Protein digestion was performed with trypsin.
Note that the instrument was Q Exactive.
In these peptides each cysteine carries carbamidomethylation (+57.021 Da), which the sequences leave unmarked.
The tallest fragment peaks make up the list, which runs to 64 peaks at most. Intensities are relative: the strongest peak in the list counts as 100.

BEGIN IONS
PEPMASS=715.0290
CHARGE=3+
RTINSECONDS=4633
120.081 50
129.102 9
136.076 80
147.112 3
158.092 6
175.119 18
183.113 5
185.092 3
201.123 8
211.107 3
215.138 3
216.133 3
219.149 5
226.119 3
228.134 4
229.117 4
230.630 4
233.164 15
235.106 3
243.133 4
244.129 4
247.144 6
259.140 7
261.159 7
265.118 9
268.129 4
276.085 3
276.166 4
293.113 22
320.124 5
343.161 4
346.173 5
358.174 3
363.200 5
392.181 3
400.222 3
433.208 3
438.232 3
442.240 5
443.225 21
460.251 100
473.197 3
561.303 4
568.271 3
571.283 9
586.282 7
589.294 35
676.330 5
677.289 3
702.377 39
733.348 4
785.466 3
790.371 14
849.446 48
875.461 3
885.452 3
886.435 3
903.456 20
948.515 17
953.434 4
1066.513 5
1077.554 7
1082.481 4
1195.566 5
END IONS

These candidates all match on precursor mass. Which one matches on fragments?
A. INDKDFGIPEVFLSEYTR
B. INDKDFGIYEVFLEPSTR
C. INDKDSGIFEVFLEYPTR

Answer: B

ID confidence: near certain, 99%
Peak annotations: 120.081 -> immonium F; 136.076 -> immonium Y; 158.092 -> y1-NH3; 175.119 -> y1; 185.092 -> internal-PS; 201.123 -> internal-EV-CO; 211.107 -> b2-NH3; 215.138 -> internal-LE-CO; 216.133 -> internal-DK-CO; 219.149 -> internal-VF-CO; 228.134 -> b2; 229.117 -> internal-EV; 230.630 -> y4^2; 233.164 -> internal-FL-CO; 243.133 -> internal-LE; 244.129 -> internal-DK; 247.144 -> internal-VF; 259.140 -> y2-NH3; 261.159 -> internal-FL; 265.118 -> internal-YE-CO; 276.166 -> y2; 293.113 -> internal-YE; 320.124 -> internal-DFG; 343.161 -> b3; 346.173 -> y3-NH3; 358.174 -> b6-H2O^2; 363.200 -> y3; 392.181 -> internal-YEV; 433.208 -> internal-DFGI; 442.240 -> y4-H2O; 443.225 -> y4-NH3; 460.251 -> y4; 473.197 -> internal-NDKD; 568.271 -> b5-H2O; 571.283 -> y5-H2O; 586.282 -> b5; 589.294 -> y5; 702.377 -> y6; 733.348 -> b6; 790.371 -> b7; 849.446 -> y7; 875.461 -> a8; 885.452 -> b8-H2O; 886.435 -> b8-NH3; 903.456 -> b8; 948.515 -> y8; 1066.513 -> b9; 1077.554 -> y9; 1195.566 -> b10